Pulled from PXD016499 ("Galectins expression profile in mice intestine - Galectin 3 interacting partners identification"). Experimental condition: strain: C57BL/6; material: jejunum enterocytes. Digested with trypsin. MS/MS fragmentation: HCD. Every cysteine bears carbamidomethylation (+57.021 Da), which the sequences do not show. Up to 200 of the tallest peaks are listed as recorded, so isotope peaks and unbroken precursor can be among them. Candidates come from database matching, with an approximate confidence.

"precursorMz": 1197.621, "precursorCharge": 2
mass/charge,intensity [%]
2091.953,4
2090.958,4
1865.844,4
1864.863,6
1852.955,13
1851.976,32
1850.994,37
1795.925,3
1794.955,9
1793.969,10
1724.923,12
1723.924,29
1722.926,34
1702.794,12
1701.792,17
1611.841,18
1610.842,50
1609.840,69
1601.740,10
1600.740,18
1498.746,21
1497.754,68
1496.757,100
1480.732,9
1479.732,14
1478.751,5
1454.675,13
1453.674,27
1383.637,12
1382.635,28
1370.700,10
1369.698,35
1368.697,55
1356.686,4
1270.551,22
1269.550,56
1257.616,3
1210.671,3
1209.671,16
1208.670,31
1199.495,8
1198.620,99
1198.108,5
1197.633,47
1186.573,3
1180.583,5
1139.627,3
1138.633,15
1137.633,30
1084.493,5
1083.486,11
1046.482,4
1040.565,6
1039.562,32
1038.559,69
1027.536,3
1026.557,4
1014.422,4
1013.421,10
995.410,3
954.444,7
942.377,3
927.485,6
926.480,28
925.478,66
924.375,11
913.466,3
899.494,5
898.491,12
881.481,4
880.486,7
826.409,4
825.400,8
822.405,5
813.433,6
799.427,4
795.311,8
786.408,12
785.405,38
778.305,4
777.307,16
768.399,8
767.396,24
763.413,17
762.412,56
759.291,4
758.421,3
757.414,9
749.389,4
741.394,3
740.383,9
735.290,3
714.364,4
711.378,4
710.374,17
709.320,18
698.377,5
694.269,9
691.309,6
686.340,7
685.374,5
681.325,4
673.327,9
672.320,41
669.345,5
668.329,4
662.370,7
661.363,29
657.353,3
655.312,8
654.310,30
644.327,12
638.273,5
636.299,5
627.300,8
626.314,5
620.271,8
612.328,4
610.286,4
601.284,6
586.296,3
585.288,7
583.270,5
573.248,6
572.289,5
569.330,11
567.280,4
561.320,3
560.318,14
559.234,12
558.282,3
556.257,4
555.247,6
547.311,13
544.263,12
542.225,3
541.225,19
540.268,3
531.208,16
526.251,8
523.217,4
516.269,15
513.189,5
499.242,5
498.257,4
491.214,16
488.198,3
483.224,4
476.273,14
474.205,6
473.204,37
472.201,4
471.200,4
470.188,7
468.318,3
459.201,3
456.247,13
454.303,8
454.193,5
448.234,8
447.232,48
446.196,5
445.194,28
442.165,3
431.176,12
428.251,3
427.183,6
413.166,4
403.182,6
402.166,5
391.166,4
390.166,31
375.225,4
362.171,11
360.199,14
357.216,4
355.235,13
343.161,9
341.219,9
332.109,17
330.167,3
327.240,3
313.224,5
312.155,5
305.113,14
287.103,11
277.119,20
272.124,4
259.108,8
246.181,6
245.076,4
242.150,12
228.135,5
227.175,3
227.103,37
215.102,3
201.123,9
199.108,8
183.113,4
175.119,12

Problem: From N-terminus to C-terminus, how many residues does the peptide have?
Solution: Number of residues: 22.

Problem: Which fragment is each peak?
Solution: 1496.757 y13; 1038.559 y9; 1609.840 y14; 1497.754 y13 iso1; 925.478 y8; 762.412 y7; 1368.697 y12; 1610.842 y14 iso1; 447.232 y4; 672.320 b7; 785.405 b8; 1850.994 y17; 1369.698 y12 iso1; 1722.926 y15; 1039.562 y9 iso1; 1208.670 y11; 654.310 b7-H2O; 1137.633 y10; 661.363 y6; 1723.924 y15 iso1; 445.194 b4; 926.480 y8 iso1; 767.396 b8-H2O; 1498.746 y13 iso2; 1611.841 y14 iso2; 332.109 SED internal; 763.413 y7 iso1; 1209.671 y11 iso1; 1138.633 y10 iso1; 516.269 a5; 1479.732 y13-NH3; 360.199 y3; 560.318 y5; 355.235 LIQ internal; 242.150 IQ internal; 644.327 a7; 431.176 SEDV internal; 544.263 b5; 898.491 b9; 175.119 y1; 786.408 b8 iso1; 1724.923 y15 iso2; 1793.969 y16; 1370.700 y12 iso2; 673.327 b7 iso1; 343.161 DVGA internal; 757.414 a8; 201.123 b2; 341.219 VGAL internal; 1480.732 y13-NH3 iso1; 655.312 b7-H2O iso1; 768.399 b8-H2O iso1; 526.251 b5-H2O; 448.234 y4 iso1; 880.486 b9-H2O; 662.370 y6 iso1; 427.183 b4-H2O; 1040.565 y9 iso2; 601.284 b6; 927.485 y8 iso2; 1478.751 y13-H2O; 446.196 b4 iso1; 312.155 b3-H2O; 899.494 b9 iso1; 583.270 b6-H2O; 228.135 VGA internal; 1026.557 b10; 1356.686 b13; 183.113 b2-H2O; 245.076 ED internal; 272.124 DVG internal; 1139.627 y10 iso2; 1210.671 y11 iso2; 1257.616 b12; 561.320 y5 iso1; 330.167 b3; 758.421 a8 iso1; 227.175 LI internal; 1186.573 b11; 215.102 DV internal; 459.201 QCAV internal

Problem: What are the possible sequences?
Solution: LSEDVGALIQCAVLYTTISGQR 99%

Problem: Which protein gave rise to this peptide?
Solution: SEC24 homolog D, COPII coat complex component (Sec24d, Q6NXL1), residues 737 to 758.